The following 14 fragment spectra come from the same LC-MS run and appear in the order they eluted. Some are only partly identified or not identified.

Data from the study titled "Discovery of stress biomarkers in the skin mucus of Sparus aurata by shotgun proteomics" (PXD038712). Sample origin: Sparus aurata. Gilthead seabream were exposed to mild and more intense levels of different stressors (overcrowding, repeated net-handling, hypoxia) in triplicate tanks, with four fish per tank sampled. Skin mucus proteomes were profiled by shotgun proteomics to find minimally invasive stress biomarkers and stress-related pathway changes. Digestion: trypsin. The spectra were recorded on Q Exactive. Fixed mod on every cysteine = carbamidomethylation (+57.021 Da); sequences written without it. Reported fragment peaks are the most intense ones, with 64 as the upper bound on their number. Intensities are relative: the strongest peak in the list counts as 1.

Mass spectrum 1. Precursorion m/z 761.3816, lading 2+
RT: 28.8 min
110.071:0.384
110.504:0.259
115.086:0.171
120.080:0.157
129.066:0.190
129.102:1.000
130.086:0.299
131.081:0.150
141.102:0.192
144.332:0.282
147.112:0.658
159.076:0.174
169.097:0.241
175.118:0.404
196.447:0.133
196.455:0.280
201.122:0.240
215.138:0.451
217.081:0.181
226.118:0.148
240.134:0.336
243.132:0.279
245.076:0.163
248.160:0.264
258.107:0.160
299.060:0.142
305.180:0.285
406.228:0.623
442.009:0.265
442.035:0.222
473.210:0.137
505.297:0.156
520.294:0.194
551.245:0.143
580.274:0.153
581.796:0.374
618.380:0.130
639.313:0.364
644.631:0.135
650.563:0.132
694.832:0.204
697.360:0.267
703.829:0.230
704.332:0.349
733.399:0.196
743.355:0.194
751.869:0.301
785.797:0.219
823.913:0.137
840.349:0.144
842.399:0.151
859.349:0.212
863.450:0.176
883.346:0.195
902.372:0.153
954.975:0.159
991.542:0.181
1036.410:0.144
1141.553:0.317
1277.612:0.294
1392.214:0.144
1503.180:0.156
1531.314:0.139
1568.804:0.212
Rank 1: LEDGDKEDIVTGTK picked at isotope +2
Chance of being right: 0.99
Backbone bonds with an ion: 10 of 13
Neutral mass: 1520.749 Da (M+2 peak)
Assigned peaks: 129.102 is y1-H2O+, 130.086 is y1-NH3+, 147.112 is y1+, 215.138 is a2+, 243.132 is b2+, 248.160 is y2+, 305.180 is y3+, 406.228 is y4+, 505.297 is y5+, 581.796 is y11++, 618.380 is y6+, 639.313 is y12++, 694.832 is y13-H2O++, 703.829 is y13++, 704.332 is y13++ iso1, 733.399 is y7+, 751.869 is prec-NH3++, 902.372 is b8+, 1277.612 is y12+

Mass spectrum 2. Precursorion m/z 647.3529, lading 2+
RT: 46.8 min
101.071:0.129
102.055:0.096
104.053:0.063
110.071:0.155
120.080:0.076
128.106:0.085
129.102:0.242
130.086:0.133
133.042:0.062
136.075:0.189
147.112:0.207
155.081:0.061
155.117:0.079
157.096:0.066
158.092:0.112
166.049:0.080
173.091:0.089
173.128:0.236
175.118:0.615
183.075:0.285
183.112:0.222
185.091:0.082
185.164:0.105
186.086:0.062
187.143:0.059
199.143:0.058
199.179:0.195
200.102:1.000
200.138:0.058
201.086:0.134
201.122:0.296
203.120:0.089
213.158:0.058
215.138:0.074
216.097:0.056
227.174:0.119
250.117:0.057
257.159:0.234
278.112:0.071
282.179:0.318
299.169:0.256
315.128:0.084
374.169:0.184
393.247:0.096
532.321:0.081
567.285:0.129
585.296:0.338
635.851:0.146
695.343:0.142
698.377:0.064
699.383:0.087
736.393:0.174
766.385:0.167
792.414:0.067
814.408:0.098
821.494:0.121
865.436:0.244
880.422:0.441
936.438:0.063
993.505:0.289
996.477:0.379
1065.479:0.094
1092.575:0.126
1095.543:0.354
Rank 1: VTVLNAQYQTR picked at isotope +1
Chance of being right: 0.99
Backbone bonds with an ion: 7 of 10
Neutral mass: 1292.691 Da (M+1 peak)
Assigned peaks: 101.071 is immonium Q, 136.075 is immonium Y, 158.092 is y1-NH3+, 173.128 is a2+, 175.118 is y1+, 183.112 is b2-H2O+, 201.122 is b2+, 282.179 is b3-H2O+, 299.169 is internal-LNA, 567.285 is y4+, 695.343 is y5+, 766.385 is y6+, 880.422 is y7+, 993.505 is y8+, 1092.575 is y9+

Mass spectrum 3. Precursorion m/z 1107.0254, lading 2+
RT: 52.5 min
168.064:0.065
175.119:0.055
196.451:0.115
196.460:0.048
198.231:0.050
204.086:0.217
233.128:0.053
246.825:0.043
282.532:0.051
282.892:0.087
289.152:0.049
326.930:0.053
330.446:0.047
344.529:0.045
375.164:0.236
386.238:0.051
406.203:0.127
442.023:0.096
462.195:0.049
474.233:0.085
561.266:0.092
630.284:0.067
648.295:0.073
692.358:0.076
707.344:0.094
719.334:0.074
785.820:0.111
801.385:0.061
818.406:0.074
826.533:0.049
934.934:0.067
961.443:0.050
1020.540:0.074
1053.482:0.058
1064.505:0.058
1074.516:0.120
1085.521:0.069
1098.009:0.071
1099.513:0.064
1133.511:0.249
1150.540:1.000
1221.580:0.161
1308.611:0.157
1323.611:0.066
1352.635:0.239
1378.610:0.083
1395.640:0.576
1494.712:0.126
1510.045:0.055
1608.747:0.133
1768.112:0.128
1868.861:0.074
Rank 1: GISSPYNVSSAPGSTTGSR[Deamidated]SGSR
Chance of being right: 0.90
Precursor mass error: +0.3 ppm
Backbone bonds with an ion: 11 of 22
Neutral mass: 2212.036 Da
Assigned peaks: 175.119 is y1+, 375.164 is internal-PYN, 406.203 is y4+, 462.195 is internal-SPYN, 474.233 is internal-PYNV, 561.266 is internal-PYNVS, 648.295 is internal-PYNVSS, 707.344 is y7+, 719.334 is b7+, 818.406 is b8+, 934.934 is y19++, 1053.482 is y11+, 1098.009 is prec-H2O++, 1133.511 is y12-NH3+, 1150.540 is y12+, 1221.580 is y13+, 1308.611 is y14+, 1378.610 is y15-NH3+, 1395.640 is y15+, 1494.712 is y16+, 1608.747 is y17+, 1868.861 is y19+

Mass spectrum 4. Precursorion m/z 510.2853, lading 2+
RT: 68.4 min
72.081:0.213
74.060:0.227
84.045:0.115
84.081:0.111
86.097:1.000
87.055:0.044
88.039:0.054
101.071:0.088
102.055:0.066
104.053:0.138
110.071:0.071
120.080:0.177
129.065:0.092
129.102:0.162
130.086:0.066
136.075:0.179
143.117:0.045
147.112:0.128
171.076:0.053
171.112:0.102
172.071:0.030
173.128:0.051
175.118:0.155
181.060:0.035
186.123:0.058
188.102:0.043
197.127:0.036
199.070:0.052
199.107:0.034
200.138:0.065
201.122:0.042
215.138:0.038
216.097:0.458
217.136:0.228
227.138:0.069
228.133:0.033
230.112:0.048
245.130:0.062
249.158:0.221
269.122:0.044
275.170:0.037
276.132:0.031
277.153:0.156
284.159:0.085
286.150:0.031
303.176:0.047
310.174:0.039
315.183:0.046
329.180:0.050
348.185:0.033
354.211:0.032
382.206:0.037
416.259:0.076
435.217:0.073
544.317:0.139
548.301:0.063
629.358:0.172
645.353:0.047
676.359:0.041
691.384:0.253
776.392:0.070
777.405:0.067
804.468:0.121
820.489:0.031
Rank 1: TGGIFQLRQ
Chance of being right: 0.99
Precursor mass error: +0.1 ppm
Backbone bonds with an ion: 5 of 8
Neutral mass: 1018.556 Da
Assigned peaks: 74.060 is a1+, 84.045 is immonium Q-NH3, 86.097 is immonium L/I, 101.071 is immonium Q, 120.080 is immonium F, 129.065 is y1-H2O+, 188.102 is a3+, 216.097 is b3+, 228.133 is internal-GGI, 286.150 is y2-NH3+, 303.176 is y2+, 329.180 is b4+, 416.259 is y3+, 544.317 is y4+, 691.384 is y5+, 804.468 is y6+

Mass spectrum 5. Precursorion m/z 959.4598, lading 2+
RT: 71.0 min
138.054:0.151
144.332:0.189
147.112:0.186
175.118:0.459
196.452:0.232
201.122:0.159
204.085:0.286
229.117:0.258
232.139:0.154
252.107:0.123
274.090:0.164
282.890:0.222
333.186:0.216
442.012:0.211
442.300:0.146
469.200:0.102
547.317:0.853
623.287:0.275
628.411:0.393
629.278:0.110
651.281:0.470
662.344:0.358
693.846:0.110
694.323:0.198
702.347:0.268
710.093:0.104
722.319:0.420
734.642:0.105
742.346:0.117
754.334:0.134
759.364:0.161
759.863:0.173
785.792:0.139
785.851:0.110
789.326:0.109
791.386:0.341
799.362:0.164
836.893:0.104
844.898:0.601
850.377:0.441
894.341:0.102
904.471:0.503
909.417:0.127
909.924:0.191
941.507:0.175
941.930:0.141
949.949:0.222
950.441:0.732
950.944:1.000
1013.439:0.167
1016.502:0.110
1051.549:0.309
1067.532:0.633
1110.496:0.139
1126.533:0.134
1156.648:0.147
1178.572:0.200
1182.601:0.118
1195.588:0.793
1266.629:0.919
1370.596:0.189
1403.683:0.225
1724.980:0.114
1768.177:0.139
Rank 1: VEGNNHAQYLEDTITGR picked at isotope +1
Chance of being right: 0.99
Backbone bonds with an ion: 14 of 16
Neutral mass: 1916.905 Da (M+1 peak)
Assigned peaks: 175.118 is y1+, 201.122 is a2+, 229.117 is b2+, 232.139 is y2+, 252.107 is internal-NH, 333.186 is y3+, 547.317 is y5+, 623.287 is a6+, 651.281 is b6+, 662.344 is y6+, 694.323 is a7+, 702.347 is y12++, 722.319 is b7+, 759.364 is y13++, 759.863 is y13++ iso1, 791.386 is y7+, 844.898 is y15++, 850.377 is b8+, 904.471 is y8+, 909.417 is y16++, 909.924 is y16++ iso1, 949.949 is prec-H2O++, 950.441 is prec-NH3++, 950.944 is prec-NH3++ iso1, 1013.439 is b9+, 1067.532 is y9+, 1126.533 is b10+, 1178.572 is y10-NH3+, 1195.588 is y10+, 1266.629 is y11+, 1370.596 is b12+, 1403.683 is y12+

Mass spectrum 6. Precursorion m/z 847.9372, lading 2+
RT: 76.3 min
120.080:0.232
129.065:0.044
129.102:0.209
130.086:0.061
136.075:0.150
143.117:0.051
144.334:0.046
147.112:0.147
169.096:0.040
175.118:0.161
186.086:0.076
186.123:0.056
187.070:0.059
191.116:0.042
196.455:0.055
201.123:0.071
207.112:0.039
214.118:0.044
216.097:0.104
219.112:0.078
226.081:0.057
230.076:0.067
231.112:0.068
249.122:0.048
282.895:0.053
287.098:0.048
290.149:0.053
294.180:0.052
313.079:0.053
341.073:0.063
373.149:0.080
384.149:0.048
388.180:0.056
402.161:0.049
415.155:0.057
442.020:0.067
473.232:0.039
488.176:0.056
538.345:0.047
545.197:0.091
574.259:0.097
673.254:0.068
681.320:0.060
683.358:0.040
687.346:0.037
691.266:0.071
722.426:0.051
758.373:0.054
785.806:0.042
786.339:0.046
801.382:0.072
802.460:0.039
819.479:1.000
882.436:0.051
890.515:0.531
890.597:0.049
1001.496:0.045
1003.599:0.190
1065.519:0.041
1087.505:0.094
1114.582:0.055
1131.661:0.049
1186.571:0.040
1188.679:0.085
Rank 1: EFNDGQIAPPSHLIR picked at isotope +1
Chance of being right: 0.99
Backbone bonds with an ion: 8 of 14
Neutral mass: 1693.860 Da (M+1 peak)
Assigned peaks: 120.080 is immonium F, 169.096 is internal-AP, 175.118 is y1+, 186.086 is internal-GQ, 230.076 is internal-ND, 249.122 is a2+, 287.098 is internal-NDG, 373.149 is b3-H2O+, 415.155 is internal-NDGQ, 488.176 is b4-H2O+, 538.345 is y4+, 545.197 is b5-H2O+, 673.254 is b6-H2O+, 691.266 is b6+, 722.426 is y6+, 786.339 is b7-H2O+, 802.460 is y7-NH3+, 819.479 is y7+, 890.515 is y8+, 1003.599 is y9+, 1131.661 is y10+, 1188.679 is y11+

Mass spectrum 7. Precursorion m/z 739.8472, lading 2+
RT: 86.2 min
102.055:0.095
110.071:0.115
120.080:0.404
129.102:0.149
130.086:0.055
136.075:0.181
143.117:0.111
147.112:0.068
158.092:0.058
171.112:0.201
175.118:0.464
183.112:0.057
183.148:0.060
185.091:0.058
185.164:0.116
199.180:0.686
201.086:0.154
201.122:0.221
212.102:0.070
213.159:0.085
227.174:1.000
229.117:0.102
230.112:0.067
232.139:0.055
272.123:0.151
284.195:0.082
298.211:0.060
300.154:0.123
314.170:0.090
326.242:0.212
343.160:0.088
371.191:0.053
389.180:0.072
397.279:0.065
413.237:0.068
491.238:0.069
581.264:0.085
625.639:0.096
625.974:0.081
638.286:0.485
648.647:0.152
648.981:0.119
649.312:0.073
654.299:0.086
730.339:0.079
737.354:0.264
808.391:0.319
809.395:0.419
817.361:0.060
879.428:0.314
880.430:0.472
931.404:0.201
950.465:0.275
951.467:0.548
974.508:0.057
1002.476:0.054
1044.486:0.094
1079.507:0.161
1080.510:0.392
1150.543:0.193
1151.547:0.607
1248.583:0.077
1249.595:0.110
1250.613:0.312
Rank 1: QTGFINYYGMQR picked at isotope +1
Chance of being right: 0.95
Backbone bonds with an ion: 6 of 11
Neutral mass: 1477.680 Da (M+1 peak)
Assigned peaks: 120.080 is immonium F, 136.075 is immonium Y, 158.092 is y1-NH3+, 175.118 is y1+, 212.102 is b2-H2O+, 230.112 is b2+, 491.238 is y4+, 654.299 is y5+, 730.339 is prec-H2O++, 817.361 is y6+, 931.404 is y7+, 1248.583 is y10+, 1249.595 is y10+ iso1

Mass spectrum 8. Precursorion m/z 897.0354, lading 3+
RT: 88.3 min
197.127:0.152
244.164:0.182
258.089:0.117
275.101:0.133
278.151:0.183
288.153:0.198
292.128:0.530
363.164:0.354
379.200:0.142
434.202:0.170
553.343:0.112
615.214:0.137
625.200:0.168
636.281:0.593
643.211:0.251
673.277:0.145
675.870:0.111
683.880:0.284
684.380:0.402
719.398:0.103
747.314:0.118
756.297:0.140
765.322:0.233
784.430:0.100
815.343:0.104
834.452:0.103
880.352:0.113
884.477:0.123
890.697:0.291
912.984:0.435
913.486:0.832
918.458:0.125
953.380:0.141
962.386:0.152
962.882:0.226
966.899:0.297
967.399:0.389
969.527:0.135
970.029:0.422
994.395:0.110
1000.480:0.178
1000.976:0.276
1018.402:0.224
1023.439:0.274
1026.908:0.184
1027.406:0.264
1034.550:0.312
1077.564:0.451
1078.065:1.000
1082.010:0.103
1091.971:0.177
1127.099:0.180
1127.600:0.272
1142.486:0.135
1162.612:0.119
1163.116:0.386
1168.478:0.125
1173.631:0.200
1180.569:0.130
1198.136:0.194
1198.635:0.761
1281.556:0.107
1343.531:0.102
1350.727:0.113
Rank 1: EDCTHINFRGDYWNDEPCTMK picked at isotope +1
Chance of being right: 0.99
Backbone bonds with an ion: 12 of 20
Neutral mass: 2688.084 Da (M+1 peak)
Assigned peaks: 278.151 is y2+, 379.200 is y3+, 615.214 is a5+, 625.200 is b5-H2O+, 636.281 is y5+, 643.211 is b5+, 673.277 is b11++, 747.314 is y6-H2O+, 756.297 is b6+, 765.322 is y6+, 815.343 is y19+++, 880.352 is y7+, 890.697 is prec-H2O+++, 953.380 is b15-H2O++, 962.386 is b15++, 962.882 is b15++ iso1, 966.899 is y15++, 967.399 is y15++ iso1, 994.395 is y8+, 1018.402 is b16-NH3++, 1023.439 is y16++, 1026.908 is b16++, 1027.406 is b16++ iso1, 1091.971 is y17++, 1142.486 is y18++, 1343.531 is y10+

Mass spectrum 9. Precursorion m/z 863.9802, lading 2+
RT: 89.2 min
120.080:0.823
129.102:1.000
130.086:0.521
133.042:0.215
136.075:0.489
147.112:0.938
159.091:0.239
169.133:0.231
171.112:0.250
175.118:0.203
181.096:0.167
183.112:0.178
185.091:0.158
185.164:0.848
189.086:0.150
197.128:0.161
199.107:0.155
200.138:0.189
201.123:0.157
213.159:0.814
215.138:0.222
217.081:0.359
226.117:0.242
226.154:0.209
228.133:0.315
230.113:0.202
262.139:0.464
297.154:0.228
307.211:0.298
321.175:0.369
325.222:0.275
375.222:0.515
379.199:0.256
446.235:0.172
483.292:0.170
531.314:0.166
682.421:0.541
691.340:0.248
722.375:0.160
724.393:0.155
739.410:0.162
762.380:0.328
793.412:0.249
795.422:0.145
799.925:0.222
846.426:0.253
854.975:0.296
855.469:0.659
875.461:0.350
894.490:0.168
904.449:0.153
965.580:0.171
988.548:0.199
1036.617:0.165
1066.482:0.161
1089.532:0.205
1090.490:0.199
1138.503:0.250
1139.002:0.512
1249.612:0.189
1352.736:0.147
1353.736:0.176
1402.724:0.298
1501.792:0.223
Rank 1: KPVSAQQLLACGVLDK
Chance of being right: 0.99
Precursor mass error: +0.6 ppm
Backbone bonds with an ion: 12 of 15
Neutral mass: 1725.946 Da
Assigned peaks: 129.102 is y1-H2O+, 130.086 is y1-NH3+, 133.042 is immonium C(cam), 147.112 is y1+, 226.154 is b2+, 262.139 is y2+, 307.211 is b3-H2O+, 325.222 is b3+, 375.222 is y3+, 483.292 is b5+, 531.314 is y5+, 691.340 is y6+, 722.375 is b7-NH3+, 739.410 is b7+, 762.380 is y7+, 799.925 is y15++, 854.975 is prec-H2O++, 855.469 is prec-NH3++, 875.461 is y8+, 965.580 is b9+, 988.548 is y9+, 1036.617 is b10+, 1352.736 is b13+, 1353.736 is b13+ iso1, 1402.724 is y13+, 1501.792 is y14+

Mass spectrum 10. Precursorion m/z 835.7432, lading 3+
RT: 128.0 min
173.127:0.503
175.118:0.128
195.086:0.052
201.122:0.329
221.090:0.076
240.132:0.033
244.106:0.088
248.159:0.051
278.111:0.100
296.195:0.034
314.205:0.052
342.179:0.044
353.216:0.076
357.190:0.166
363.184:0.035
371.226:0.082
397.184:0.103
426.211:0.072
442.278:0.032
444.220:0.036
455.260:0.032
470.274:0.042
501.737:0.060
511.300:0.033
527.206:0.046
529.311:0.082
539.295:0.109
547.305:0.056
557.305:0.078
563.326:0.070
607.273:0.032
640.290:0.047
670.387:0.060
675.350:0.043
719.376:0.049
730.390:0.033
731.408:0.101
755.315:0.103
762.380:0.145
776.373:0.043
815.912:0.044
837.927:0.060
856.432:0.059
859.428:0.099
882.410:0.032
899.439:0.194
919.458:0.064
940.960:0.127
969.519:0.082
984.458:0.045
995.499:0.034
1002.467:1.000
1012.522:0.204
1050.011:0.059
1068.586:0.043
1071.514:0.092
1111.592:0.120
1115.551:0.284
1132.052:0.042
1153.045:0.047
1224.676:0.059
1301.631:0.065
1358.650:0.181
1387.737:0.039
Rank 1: SLYGGFYSGDAYLVLHSTQNR[Deamidated]R
Chance of being right: 0.98
Precursor mass error: -0.3 ppm
Backbone bonds with an ion: 13 of 21
Neutral mass: 2504.208 Da
Assigned peaks: 173.127 is a2+, 175.118 is y1+, 201.122 is b2+, 278.111 is internal-YGG, 675.350 is y5+, 762.380 is y6+, 815.912 is y14++, 859.428 is y15++, 882.410 is y7-NH3+, 899.439 is y7+, 940.960 is y16++, 995.499 is y8-NH3+, 1012.522 is y8+, 1071.514 is y19++, 1111.592 is y9+, 1153.045 is y20++, 1224.676 is y10+, 1387.737 is y11+

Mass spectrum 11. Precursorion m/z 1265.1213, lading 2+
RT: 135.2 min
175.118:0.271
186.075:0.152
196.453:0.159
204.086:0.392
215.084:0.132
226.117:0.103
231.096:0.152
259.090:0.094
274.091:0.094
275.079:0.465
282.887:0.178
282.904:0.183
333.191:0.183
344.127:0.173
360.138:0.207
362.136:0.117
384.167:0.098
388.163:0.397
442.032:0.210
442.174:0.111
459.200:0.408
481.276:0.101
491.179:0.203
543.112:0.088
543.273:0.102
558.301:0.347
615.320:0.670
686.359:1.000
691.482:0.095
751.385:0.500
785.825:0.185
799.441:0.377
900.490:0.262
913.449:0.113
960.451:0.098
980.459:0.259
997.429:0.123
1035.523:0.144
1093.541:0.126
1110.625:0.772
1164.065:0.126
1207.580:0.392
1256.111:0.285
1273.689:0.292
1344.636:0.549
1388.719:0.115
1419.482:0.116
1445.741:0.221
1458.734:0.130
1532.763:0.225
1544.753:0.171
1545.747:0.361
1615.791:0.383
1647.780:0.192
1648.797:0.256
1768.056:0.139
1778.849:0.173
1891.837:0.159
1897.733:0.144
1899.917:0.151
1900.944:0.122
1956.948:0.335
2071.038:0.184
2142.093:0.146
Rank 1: NCIALGGNLASIHNINDYNWIR picked at isotope +1
Chance of being right: 0.85
Backbone bonds with an ion: 12 of 21
Neutral mass: 2528.228 Da (M+1 peak)
Assigned peaks: 175.118 is y1+, 275.079 is b2+, 388.163 is b3+, 442.174 is b4-NH3+, 459.200 is b4+, 751.385 is y5+, 913.449 is b9+, 980.459 is y7+, 1035.523 is y18++, 1093.541 is y8+, 1207.580 is y9+, 1256.111 is prec-NH3++, 1344.636 is y10+, 1544.753 is y12+, 1545.747 is y12+ iso1, 1615.791 is y13+, 1956.948 is y17+

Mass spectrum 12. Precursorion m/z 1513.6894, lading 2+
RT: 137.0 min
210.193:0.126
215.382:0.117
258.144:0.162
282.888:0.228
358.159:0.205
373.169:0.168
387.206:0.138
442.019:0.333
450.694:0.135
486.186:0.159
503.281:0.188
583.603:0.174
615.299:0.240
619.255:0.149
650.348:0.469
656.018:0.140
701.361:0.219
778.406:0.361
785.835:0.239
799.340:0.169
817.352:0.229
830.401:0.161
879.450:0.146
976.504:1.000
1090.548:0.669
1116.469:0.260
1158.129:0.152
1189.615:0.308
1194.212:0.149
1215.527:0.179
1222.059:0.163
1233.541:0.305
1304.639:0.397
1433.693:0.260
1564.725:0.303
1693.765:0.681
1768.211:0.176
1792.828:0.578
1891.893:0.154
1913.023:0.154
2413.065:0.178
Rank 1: TGVDELSDSTEVVEMEDVNPTQFQVEK picked at isotope +1
Chance of being right: 0.99
Backbone bonds with an ion: 17 of 26
Neutral mass: 3025.364 Da (M+1 peak)
Assigned peaks: 258.144 is b3+, 358.159 is internal-DEL, 373.169 is b4+, 503.281 is y4+, 615.299 is b6+, 650.348 is y5+, 701.361 is internal-PTQFQV, 778.406 is y6+, 799.340 is b8-H2O+, 817.352 is b8+, 879.450 is y7+, 976.504 is y8+, 1090.548 is y9+, 1116.469 is b11-H2O+, 1189.615 is y10+, 1215.527 is b12-H2O+, 1233.541 is b12+, 1304.639 is y11+, 1433.693 is y12+, 1564.725 is y13+, 1693.765 is y14+, 1792.828 is y15+, 1891.893 is y16+

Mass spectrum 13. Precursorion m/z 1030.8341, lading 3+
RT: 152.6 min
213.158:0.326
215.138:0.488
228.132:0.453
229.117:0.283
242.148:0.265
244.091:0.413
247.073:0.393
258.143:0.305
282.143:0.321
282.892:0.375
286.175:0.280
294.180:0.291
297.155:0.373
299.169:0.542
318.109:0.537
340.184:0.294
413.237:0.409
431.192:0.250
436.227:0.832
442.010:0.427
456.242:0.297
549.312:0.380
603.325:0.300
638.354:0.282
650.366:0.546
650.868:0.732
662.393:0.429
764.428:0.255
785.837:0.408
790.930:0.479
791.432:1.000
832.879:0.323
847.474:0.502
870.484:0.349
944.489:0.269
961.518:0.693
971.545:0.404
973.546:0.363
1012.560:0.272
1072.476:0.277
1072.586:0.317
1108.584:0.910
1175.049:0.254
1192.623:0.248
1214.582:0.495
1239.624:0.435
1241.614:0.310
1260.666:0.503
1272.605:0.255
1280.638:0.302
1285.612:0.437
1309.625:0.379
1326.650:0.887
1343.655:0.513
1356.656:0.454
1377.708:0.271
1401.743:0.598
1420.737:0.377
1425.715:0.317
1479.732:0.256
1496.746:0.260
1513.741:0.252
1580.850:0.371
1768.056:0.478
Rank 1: GMGTVTFDM[Oxidation]PLEAVQAVSMFNGQLLFNR picked at isotope +1
Chance of being right: 0.50
Alternatives: GM[Oxidation]GTVTFDMPLEAVQAVSMFNGQLLFNR picked at isotope +1, 0.35
Neutral mass: 3089.480 Da (M+1 peak)
Assigned peaks for the first candidate: 258.143 is internal-GTV, 299.169 is internal-AVQ, 340.184 is internal-PLE, 413.237 is internal-LEAV, 436.227 is y3+, 549.312 is y4+, 662.393 is y5+, 847.474 is y7+, 944.489 is y8-NH3+, 961.518 is y8+, 1108.584 is y9+, 1239.624 is y10+, 1309.625 is y11-NH3+, 1326.650 is y11+, 1425.715 is y12+, 1479.732 is y13-NH3+, 1496.746 is y13+

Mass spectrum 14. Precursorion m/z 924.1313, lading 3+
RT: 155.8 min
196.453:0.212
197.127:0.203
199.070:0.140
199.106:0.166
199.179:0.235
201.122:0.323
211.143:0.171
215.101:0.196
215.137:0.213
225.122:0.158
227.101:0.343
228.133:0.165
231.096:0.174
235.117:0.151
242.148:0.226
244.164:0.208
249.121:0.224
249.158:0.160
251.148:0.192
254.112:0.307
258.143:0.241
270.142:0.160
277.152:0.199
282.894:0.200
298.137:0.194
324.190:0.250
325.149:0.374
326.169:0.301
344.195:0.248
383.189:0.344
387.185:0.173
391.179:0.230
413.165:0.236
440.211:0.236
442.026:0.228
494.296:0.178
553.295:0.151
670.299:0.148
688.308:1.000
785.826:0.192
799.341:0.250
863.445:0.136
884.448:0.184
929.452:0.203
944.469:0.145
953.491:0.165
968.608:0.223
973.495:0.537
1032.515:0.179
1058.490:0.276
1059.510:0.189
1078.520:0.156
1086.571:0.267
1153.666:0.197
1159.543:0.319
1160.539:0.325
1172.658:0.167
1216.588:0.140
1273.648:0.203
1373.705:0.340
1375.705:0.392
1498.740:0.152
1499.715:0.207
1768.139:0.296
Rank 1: PEVNLMSLLSALDDITELQPEADEK
Chance of being right: 0.90
Precursor mass error: +3.3 ppm
Backbone bonds with an ion: 11 of 24
Neutral mass: 2769.372 Da
Assigned peaks: 199.106 is a2+, 227.101 is b2+, 258.143 is y2-H2O+, 298.137 is internal-PEA, 326.169 is b3+, 387.185 is internal-SALD, 391.179 is y3+, 413.165 is internal-PEAD, 440.211 is b4+, 553.295 is b5+, 670.299 is y6-H2O+, 688.308 is y6+, 799.341 is y7-NH3+, 884.448 is b8+, 929.452 is y8+, 1058.490 is y9+, 1159.543 is y10+, 1160.539 is y10+ iso1, 1498.740 is b14+